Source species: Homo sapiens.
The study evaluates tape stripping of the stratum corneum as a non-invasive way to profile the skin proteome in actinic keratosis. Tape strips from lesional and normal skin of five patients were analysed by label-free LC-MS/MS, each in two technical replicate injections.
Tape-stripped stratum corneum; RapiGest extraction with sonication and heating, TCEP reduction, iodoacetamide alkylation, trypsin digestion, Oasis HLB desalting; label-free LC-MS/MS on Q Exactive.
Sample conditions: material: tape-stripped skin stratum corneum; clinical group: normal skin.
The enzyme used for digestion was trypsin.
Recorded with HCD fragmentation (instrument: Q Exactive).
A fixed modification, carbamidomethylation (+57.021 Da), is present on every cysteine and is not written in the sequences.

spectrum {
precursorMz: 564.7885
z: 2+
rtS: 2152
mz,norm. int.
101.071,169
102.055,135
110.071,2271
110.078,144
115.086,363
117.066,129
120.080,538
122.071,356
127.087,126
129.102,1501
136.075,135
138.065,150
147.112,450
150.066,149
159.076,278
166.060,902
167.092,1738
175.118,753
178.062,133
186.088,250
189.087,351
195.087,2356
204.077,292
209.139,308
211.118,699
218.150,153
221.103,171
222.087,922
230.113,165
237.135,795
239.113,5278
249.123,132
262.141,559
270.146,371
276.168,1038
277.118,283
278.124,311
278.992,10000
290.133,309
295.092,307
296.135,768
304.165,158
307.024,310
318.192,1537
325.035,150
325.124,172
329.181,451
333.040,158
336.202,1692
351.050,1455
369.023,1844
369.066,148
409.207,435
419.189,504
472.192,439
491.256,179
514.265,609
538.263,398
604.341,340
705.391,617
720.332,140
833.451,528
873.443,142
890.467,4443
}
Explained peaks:
m/z 175.118: y1 +R
m/z 276.168: y2 +T
m/z 491.256: y4 +NT
m/z 604.341: y5 +I
m/z 705.391: y6 +T
m/z 833.451: y7 +Q
m/z 890.467: y8 +G
m/z 514.265: y9 2+ +H
m/z 239.113: b2 +TH
m/z 296.135: b3 +G
m/z 873.443: y8-NH3
m/z 221.103: b2-H2O
m/z 278.124: b3-H2O
m/z 211.118: a2
m/z 329.181: internal TIN
m/z 101.071: Q immonium
m/z 110.071: H immonium
Assignment: THGQTINTTR - near certain, 99%
PTMs: none
Formula: C45H77N17O17
Calculated mass: 1127.5683 Da
Share of listed intensity explained: 35%
Cleavages seen: 8 of 9
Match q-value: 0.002
From protein: Filaggrin-2 (FLG2, Q5D862)
Protein's organism: Homo sapiens
Precursor neutral mass: 1127.562 Da
Peptide ends: one end was not made by the enzyme
Residues whose order the peaks leave open: N7-T8